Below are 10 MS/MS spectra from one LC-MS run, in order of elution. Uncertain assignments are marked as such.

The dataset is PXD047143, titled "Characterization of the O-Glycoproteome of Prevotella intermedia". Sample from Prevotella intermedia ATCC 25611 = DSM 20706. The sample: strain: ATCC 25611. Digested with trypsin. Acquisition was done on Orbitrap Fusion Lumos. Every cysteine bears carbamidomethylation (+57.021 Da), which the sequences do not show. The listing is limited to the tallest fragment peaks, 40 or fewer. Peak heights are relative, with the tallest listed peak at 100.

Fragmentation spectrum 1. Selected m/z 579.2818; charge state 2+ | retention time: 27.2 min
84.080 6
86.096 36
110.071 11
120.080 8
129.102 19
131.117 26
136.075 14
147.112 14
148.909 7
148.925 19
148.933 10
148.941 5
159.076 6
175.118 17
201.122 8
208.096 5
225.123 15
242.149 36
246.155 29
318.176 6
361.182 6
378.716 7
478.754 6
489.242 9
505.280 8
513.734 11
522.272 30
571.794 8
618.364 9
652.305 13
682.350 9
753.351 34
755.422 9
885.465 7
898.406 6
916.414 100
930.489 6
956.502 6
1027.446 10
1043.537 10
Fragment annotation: y1 +R = 175.118, y2 +A = 246.155, y3 +D = 361.182, y4 +Q = 489.242, y5 +Y = 652.305, y6 +T = 753.351, y7 +Y = 916.414, b2 +LQ = 242.149, y7-H2O = 898.406, y8-NH3 = 1027.446, y8-H2O^2 = 513.734, b2-NH3 = 225.123, imm. L/I = 86.096, imm. Y = 136.075
Sequences that fit:
#1 LQYTYQDAR (prob. 0.99)
Error: -1.9 ppm

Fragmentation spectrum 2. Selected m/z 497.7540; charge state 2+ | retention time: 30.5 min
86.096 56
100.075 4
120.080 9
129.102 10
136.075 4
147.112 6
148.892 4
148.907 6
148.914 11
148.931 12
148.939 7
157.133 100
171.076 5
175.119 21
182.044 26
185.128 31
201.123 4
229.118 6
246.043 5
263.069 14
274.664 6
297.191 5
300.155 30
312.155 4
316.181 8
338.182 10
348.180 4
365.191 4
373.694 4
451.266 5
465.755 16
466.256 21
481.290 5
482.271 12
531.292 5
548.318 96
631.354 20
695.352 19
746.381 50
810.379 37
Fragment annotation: y1 +R = 175.119, y2 +Y = 338.182, y3 +L = 451.266, y4 +P = 548.318, y4^2 = 274.664, y5 +M[+15.9949] = 695.352, y5^2 = 348.180, y6 +D = 810.379, b2 +AL = 185.128, b3 +D = 300.155, y4-NH3 = 531.292, y5-CH4SO = 631.354, y5-CH4SO^2 = 316.181, y6-CH4SO = 746.381, a2 = 157.133, prec-CH4SO^2 = 465.755, internal-LD-CO = 201.123, internal-LD = 229.118, internal-DM[+15.9949] = 263.069, imm. L/I = 86.096, imm. Y = 136.075
Sequences that fit:
#1 ALDM[+15.9949]PLYR (prob. 0.99)
Error: -1.9 ppm
From protein: Enolase (eno, A0A2A6EF08)
Species: Prevotella intermedia

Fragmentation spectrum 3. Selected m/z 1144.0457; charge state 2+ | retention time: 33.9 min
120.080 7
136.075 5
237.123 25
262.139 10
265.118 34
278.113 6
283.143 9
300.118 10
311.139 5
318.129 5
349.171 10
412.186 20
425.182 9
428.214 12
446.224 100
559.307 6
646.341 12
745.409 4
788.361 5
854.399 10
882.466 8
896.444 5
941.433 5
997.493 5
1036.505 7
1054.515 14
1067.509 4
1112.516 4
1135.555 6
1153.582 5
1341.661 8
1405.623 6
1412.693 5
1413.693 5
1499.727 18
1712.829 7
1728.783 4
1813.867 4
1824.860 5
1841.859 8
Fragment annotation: y2 +DK = 262.139, y3 +S = 349.171, y4 +P = 446.224, y5 +I = 559.307, y6 +S = 646.341, y7 +V = 745.409, y8 +H = 882.466, y9 +D = 997.493, y10 +D = 1112.516, y12 +TK = 1341.661, y13 +A = 1412.693, y14 +S = 1499.727, y16 +NV = 1712.829, b2 +TY = 265.118, b3 +F = 412.186, b6 +YNV = 788.361, b12 = 1405.623, b15 +HVS = 1728.783, b16 +I = 1841.859, y4-H2O = 428.214, a2 = 237.123, a16 = 1813.867, internal-YN = 278.113, internal-YF-CO = 283.143, internal-PSD = 300.118, internal-YF = 311.139, internal-FYN = 425.182, imm. F = 120.080, imm. Y = 136.075, y13+i = 1413.693
Sequences that fit:
#1 TYFYNVSATKDDHVSIPSDK (prob. 0.99)
Error: -1.6 ppm

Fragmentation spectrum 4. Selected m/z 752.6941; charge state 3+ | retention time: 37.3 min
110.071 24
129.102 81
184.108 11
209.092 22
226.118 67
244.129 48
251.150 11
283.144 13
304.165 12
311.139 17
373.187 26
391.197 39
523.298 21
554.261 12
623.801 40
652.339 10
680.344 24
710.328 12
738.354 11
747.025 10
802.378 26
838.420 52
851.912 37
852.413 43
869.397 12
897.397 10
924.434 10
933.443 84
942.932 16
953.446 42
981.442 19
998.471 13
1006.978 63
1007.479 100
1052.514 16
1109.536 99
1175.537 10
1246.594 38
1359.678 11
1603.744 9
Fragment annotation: y4 = 523.298, y5 +E = 652.339, y6 +W = 838.420, y7 +D = 953.446, y8 +V = 1052.514, y9 +G = 1109.536, y10 +H = 1246.594, y10^2 = 623.801, y11 +I = 1359.678, y11^2 = 680.344, y13 +ED = 1603.744, y13^2 = 802.378, y14^2 +V = 851.912, y15^2 +Y = 933.443, y16^2 +F = 1006.978, b2 +DK = 244.129, b3 +F = 391.197, b4 +Y = 554.261, b7 +VED = 897.397, y1-H2O = 129.102, y15-H2O^2 = 924.434, y16-NH3^2 = 998.471, b2-H2O = 226.118, b3-H2O = 373.187, a7 = 869.397, prec-NH3^3 = 747.025, internal-IH = 251.150, internal-FY-CO = 283.144, internal-FY = 311.139, imm. H = 110.071, y14^2+i = 852.413, y16^2+i = 1007.479
Sequences that fit:
#1 DKFYVEDIHGVDWEGYRK (prob. 0.99)
Error: -1.9 ppm

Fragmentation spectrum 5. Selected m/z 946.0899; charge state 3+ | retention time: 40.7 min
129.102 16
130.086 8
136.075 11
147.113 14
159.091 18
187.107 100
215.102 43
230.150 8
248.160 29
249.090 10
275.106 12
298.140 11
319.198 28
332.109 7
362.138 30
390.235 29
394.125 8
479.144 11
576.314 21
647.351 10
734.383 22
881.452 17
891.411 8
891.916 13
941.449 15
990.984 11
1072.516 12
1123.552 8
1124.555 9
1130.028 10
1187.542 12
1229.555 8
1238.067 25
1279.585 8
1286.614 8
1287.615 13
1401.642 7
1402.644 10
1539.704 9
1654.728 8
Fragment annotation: y1 +K = 147.113, y2 +T = 248.160, y3 +A = 319.198, y4 +A = 390.235, y5 +W = 576.314, y6 +A = 647.351, y7 +S = 734.383, y8 +F = 881.452, y10 +NQ = 1123.552, y11 +Y = 1286.614, y12 +D = 1401.642, y15^2 +KDH = 891.411, b2 +DV = 215.102, b3 +M[+15.9949] = 362.138, y1-H2O = 129.102, y1-NH3 = 130.086, y2-H2O = 230.150, b3-CH4SO = 298.140, a2 = 187.107, internal-M[+15.9949]T = 249.090, internal-TDD = 332.109, internal-DDY = 394.125, internal-M[+15.9949]TDD = 479.144, imm. Y = 136.075, imm. W = 159.091, y15^2+i = 891.916, y10+i = 1124.555, y11+i = 1287.615, y12+i = 1402.644
Sequences that fit:
#1 DVM[+15.9949]TDDYVVKDHDYNQFSAWAATK selected as M+1 (prob. 0.90)

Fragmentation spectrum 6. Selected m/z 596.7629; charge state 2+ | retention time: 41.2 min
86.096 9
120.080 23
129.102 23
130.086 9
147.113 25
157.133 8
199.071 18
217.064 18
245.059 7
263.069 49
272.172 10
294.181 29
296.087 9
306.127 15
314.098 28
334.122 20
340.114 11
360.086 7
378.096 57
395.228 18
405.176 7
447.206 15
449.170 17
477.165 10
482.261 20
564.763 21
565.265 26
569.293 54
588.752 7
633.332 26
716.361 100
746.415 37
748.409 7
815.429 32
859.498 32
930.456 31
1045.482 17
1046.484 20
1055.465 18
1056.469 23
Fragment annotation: y1 +K = 147.113, y2 +F = 294.181, y3 +T = 395.228, y4 +S = 482.261, y5 +S = 569.293, y6 +F = 716.361, y7 +V = 815.429, y8 +D = 930.456, y9 +D = 1045.482, b2 +M[+15.9949]D = 263.069, b3 +D = 378.096, b4 +V = 477.165, y1-H2O = 129.102, y1-NH3 = 130.086, b2-CH4SO = 199.071, b2-H2O = 245.059, b3-CH4SO = 314.098, b3-H2O = 360.086, a4 = 449.170, prec-CH4SO^2 = 564.763, imm. F = 120.080, prec-CH4SO^2+i = 565.265, y9+i = 1046.484
Sequences that fit:
#1 M[+15.9949]DDVFSSTFK (prob. 0.99)
Error: -0.5 ppm
Another precursor seems to contribute: M[+15.9949]WLINSSIGR, charge 2, m/z 596.81; its peaks: b2 = 334.122, b3 = 447.206, y6 = 633.332, y7 = 746.415, y8 = 859.498

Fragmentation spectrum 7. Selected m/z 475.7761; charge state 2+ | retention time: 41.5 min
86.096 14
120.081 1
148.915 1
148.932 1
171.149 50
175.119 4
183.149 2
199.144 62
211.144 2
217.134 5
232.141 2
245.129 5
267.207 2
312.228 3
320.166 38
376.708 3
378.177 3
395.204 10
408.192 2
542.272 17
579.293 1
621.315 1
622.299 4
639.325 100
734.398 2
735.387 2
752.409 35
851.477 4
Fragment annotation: y1 +R = 175.119, y2 +G = 232.141, y3 +Y = 395.204, y4 +F = 542.272, y5 +P = 639.325, y5^2 = 320.166, y6 +L = 752.409, y6^2 = 376.708, y7 +V = 851.477, b2 +VV = 199.144, b3 +L = 312.228, y3-NH3 = 378.177, y5-NH3 = 622.299, y6-NH3 = 735.387, a2 = 171.149, internal-LP-CO = 183.149, internal-LP = 211.144, internal-PF-CO = 217.134, internal-PF = 245.129, internal-PFY = 408.192, imm. L/I = 86.096, imm. F = 120.081
Sequences that fit:
#1 VVLPFYGR (prob. 0.99)
Error: -0.9 ppm

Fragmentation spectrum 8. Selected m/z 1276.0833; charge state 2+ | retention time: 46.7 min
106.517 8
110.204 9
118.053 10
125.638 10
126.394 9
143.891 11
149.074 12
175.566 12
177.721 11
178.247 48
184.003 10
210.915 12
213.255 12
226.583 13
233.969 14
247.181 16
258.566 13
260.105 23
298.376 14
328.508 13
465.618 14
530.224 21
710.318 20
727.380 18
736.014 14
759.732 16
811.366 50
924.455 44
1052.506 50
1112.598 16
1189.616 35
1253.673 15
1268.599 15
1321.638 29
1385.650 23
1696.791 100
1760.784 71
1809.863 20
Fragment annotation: y6 = 710.318, y7 +T = 811.366, y8 +L = 924.455, y9 +Q = 1052.506, y12 +M[+15.9949]SV = 1385.650, y15 +PYD = 1760.784, b2 +MQ = 260.105, y12-CH4SO = 1321.638, y15-CH4SO = 1696.791, y16-CH4SO = 1809.863, b7-CH4SO = 727.380
Sequences that fit:
#1 MQASLM[+15.9949]LPYDM[+15.9949]SVQLTGNYNSR (prob. 0.90)
Error: -1.3 ppm

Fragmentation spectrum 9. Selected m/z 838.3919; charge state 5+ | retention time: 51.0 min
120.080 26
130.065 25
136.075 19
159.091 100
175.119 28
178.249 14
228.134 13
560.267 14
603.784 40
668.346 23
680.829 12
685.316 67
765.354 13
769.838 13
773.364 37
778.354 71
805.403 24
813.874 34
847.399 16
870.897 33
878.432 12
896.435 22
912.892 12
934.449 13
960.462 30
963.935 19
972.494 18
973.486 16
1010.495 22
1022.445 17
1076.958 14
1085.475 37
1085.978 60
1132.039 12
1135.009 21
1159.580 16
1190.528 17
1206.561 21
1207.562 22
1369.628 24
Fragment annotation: y1 +R = 175.119, y6 = 668.346, y7 +H = 805.403, y8 +E = 934.449, y10^2 +GQ = 560.267, y11 +S = 1206.561, y11^2 = 603.784, y12 +Y = 1369.628, y12^2 = 685.316, y13^2 +W = 778.354, y14^2 +A = 813.874, y15^2 +N = 870.897, y16^2 +W = 963.935, y19^2 +GAD = 1085.475, y20^2 +V = 1135.009, b9 = 972.494, b13^2 = 773.364, b15^2 +FV = 896.435, b16^2 +Q = 960.462, y13-NH3^2 = 769.838, y19-NH3^2 = 1076.958, y21-NH3^2 = 1190.528, internal-VQ = 228.134, imm. F = 120.080, imm. Y = 136.075, imm. W = 159.091, y19^2+i = 1085.978, y11+i = 1207.562
Sequences that fit:
#1 KHSVATNSFWSNWFVQVGADWNAWYSGQEHGAHLDR (prob. 0.90)
Error: +0.5 ppm

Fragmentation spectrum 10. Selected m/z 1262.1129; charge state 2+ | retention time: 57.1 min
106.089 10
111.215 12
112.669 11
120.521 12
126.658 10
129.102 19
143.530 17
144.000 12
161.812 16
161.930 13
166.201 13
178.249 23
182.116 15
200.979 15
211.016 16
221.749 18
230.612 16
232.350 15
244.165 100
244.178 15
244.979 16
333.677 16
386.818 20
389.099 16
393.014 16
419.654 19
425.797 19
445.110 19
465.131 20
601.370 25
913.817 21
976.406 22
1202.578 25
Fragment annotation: y2 +PK = 244.165, y10 = 976.406, y12 +LI = 1202.578, b4 = 465.131, y1-H2O = 129.102
Sequences that fit:
#1 M[+15.9949]DSDLKQFLQVLIAACNGGSDPK (prob. 0.60)
#2 something else (prob. 0.40)